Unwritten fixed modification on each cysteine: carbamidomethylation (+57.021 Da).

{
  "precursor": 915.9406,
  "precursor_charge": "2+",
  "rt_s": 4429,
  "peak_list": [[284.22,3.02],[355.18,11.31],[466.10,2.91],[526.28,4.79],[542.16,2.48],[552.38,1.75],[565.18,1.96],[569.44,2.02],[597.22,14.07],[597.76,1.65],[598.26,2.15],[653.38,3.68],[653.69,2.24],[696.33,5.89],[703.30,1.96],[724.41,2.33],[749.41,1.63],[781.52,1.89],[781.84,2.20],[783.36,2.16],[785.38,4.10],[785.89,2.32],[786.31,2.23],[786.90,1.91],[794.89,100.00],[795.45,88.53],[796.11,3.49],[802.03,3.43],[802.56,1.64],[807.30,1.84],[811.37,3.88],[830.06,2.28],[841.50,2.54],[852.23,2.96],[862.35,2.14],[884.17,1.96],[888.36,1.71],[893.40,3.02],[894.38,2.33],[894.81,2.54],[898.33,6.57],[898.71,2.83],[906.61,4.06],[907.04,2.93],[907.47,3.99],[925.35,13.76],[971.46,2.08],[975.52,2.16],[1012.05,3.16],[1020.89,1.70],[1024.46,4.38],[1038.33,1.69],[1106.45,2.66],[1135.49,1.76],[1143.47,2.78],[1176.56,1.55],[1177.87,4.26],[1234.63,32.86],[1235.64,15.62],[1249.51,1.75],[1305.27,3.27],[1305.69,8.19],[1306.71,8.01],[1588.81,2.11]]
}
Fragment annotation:
552.38	y6
696.33	y8 +SG
811.37	y9 +D
925.35	y10 +N
1024.46	y11 +V
1234.63	y13 +PL
1305.69	y14 +A
653.38	y14 2+
1588.81	y17 +PGE
794.89	y17 2+
526.28	b5
597.22	b6 +A
906.61	b9 +PLV
1135.49	b11 +ND
785.89	y17-H2O 2+
907.04	precursor-H2O 2+
1235.64	y13 13C
1306.71	y14 13C
Peptide: IEPGEAPLVNDSGGGFGSK
Confidence in the match: high, 99%
Other contenders: -
PTMs: none
Precursor error: -7.0 ppm
Organism: Prymnesium parvum
Neutral mass: 1829.867 Da
Order taken from the database: I1-E2, P3-E5, P7-L8, S12-G13, G14-K19

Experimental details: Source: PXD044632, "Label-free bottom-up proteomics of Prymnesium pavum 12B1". Origin (species): Prymnesium parvum. Conditions of this sample: strain: 12B1; material: lyophilized cell pellet; extract: tryptic peptides (urea/SDS lysate). Digestion protease: trypsin. Mass spectrometer Orbitrap Fusion, fragmentation CID. Expect fragment mass errors of up to 0.5 m/z.